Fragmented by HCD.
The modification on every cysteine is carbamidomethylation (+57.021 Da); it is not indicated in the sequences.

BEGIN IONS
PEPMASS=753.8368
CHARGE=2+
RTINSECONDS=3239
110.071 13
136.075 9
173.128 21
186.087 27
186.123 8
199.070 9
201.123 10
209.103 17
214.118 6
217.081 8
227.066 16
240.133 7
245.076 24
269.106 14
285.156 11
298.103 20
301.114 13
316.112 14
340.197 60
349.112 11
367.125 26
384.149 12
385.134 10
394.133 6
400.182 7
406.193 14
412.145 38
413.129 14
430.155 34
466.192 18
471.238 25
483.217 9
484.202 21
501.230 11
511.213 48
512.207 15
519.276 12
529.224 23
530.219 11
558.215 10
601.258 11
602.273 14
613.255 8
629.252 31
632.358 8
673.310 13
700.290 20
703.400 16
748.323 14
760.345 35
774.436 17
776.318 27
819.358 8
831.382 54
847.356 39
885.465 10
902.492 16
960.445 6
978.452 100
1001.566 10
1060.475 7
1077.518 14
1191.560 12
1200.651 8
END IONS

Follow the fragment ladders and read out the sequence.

Charge 2+ and m/z 753.8368 put the neutral mass of the precursor at 1505.659 Da.

y fragments, read from the C-terminus, starting with one water and one proton (19.018):
y? 340.197: +321.179 = unidentified residues
y? 471.238: +131.041 = M
y? 602.273: +131.035 = M
y? 673.310: +71.037 = A
y? 760.345: +87.035 = S
y? 831.382: +71.037 = A
y? 978.452: +147.070 = F
y? 1077.518: +99.066 = V
y? 1191.560: +114.042 = N
Last y ion to MH+: 315.11 = a gap (could be E + W, in either order)

Reading the b ions from the N-terminus, with a proton (1.007) as the start:
b2 245.076: +244.069 = a gap (could be D + E, or M(+15.99) + P, in either order)
b3 316.112: +71.036 = A
b4 430.155: +114.043 = N
b5 529.224: +99.069 = V

From these steps alone: <244.069>ANVFASAMM<321.179>.

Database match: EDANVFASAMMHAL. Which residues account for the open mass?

244.069 Da is ED, whose residues add up to 244.070.
321.179 Da is HAL, whose residues add up to 321.180.
The peptide's calculated mass is 1505.664 Da.

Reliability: confident, 99%
Ion assignments:
110.071: H immonium
186.087: internal AN
186.123: internal NV-CO
209.103: internal HA
214.118: internal NV
217.081: a2
227.066: b2-H2O
245.076: b2
269.106: internal MH
285.156: internal ANV
298.103: b3-H2O
301.114: internal DAN
316.112: b3
340.197: y3
400.182: internal DANV
412.145: b4-H2O
413.129: b4-NH3
430.155: b4
471.238: y4
501.230: a5
511.213: b5-H2O
529.224: b5
602.273: y5
673.310: y6
760.345: y7
831.382: y8
960.445: y9-H2O
978.452: y9
1077.518: y10
1191.560: y11